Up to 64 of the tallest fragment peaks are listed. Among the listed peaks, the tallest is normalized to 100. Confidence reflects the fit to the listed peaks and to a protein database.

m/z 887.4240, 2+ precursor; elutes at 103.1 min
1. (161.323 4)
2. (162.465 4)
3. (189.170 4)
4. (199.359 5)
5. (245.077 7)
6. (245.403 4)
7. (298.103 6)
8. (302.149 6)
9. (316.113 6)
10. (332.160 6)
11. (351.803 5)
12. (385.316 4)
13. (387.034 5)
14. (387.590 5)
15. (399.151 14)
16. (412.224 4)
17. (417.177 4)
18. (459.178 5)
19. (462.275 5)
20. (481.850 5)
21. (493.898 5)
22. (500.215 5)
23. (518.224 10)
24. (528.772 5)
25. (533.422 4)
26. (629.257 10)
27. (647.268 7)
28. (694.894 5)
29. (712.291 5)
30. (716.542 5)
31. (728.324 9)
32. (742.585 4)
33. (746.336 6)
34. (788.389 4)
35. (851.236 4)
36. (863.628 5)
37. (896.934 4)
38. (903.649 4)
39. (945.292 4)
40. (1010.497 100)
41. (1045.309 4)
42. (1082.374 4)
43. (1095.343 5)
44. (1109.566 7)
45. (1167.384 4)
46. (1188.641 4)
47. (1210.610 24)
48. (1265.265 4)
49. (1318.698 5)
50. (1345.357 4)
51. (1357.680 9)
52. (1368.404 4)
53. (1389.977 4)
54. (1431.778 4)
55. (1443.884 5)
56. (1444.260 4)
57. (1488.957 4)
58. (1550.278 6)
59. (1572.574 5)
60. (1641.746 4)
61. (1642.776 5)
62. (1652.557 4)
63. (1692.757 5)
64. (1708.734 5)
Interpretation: EDATFTVPYELTMTR, 0.90
Formula: C78H120N18O27S | Monoisotopic mass: 1772.8291 Da | Precursor mass error: +2.4 ppm | Explained intensity: 41% | Backbone bonds with an ion: 6 of 14 | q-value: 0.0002 | From protein: Protein arginine N-methyltransferase 1 (PRMT1, A8IEF3) | Protein positions: 237-251 | Taxon: Chlamydomonas reinhardtii | Neutral mass: 1772.833 Da | Order taken from the database: E1-D2, P8-R15
Peak identities:
- 245.077: b(2)
- 298.103: b(3)-H2O
- 316.113: b(3)
- 399.151: b(4)-H2O
- 647.268: b(6)-H2O
- 746.336: b(7)-H2O
- 1010.497: y(8)
- 1109.566: y(9)
- 1210.610: y(10)
- 1357.680: y(11)

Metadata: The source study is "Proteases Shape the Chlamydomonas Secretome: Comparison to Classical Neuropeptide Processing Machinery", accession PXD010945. The sample material stems from Chlamydomonas reinhardtii. Sample conditions: material: soluble secretome of mating gametes; extract: SDS-PAGE gel slice, tryptic digest. Enzymatic digestion was performed using trypsin. Data acquired on Orbitrap Fusion.